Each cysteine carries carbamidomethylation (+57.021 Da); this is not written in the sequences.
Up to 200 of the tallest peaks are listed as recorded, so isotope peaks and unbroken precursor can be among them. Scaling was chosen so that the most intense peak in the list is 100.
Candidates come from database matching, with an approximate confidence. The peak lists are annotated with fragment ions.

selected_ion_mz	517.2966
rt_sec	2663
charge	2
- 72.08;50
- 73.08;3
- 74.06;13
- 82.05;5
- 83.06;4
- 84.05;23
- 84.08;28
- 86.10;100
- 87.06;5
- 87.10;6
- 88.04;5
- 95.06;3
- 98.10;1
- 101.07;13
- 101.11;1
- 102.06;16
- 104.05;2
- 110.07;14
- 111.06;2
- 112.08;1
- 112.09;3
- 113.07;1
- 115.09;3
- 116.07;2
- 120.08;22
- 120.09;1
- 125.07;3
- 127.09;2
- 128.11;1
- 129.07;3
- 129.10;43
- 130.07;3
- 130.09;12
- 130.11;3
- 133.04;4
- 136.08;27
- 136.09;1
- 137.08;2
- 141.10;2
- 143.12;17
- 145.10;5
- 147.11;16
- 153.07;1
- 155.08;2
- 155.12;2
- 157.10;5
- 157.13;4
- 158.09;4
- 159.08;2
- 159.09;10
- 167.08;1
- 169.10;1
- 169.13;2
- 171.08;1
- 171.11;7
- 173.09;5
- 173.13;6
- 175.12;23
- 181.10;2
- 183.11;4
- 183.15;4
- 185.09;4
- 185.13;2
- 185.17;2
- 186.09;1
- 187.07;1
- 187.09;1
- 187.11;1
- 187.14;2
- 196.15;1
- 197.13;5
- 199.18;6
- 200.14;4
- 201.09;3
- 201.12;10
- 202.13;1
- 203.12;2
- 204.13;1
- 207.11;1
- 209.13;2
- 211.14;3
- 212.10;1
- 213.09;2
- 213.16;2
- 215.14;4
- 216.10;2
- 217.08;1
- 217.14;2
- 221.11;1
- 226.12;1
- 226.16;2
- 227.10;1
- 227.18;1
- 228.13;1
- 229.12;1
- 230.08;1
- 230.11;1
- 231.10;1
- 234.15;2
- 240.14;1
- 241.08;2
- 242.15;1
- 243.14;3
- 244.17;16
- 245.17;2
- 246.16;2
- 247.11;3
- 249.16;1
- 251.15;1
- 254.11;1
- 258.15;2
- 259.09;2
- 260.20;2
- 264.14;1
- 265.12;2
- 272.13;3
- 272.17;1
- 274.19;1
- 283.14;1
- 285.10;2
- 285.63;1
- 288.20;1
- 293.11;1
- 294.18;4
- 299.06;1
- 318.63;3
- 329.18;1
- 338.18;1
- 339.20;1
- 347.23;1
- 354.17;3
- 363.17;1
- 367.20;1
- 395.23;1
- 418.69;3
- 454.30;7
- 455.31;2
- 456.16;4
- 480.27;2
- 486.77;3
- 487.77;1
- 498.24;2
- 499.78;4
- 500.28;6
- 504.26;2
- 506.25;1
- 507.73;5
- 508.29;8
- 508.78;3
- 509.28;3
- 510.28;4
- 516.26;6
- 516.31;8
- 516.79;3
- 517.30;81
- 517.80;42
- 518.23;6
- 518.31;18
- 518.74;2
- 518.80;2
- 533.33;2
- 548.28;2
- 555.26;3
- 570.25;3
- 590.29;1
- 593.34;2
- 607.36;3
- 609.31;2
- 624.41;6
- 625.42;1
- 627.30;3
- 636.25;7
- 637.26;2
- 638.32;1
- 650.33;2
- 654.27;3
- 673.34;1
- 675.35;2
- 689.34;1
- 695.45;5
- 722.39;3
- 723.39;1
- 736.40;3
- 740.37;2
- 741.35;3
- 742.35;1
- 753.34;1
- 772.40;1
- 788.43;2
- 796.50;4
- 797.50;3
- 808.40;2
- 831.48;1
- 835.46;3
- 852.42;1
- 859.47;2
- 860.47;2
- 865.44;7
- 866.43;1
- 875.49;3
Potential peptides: no confident match

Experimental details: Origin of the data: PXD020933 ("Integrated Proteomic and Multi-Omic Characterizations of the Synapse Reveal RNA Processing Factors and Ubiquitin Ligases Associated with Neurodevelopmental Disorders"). Species listed for the study: Homo sapiens and Mus musculus. PSD fractionation (sucrose/Triton/deoxycholate) or antibody immunoprecipitation from cortex lysate; SDS-PAGE, gel slices trypsin-digested, peptides extracted, stage-tip desalting; nanoLC (EASY-nLC1200) on Q Exactive Plus Orbitrap. The sample: strain: hiPSC-derived induced neurons; material: induced neurons; time: 3 weeks; extract: postsynaptic density fraction. The digestion used trypsin. Fragmentation: HCD.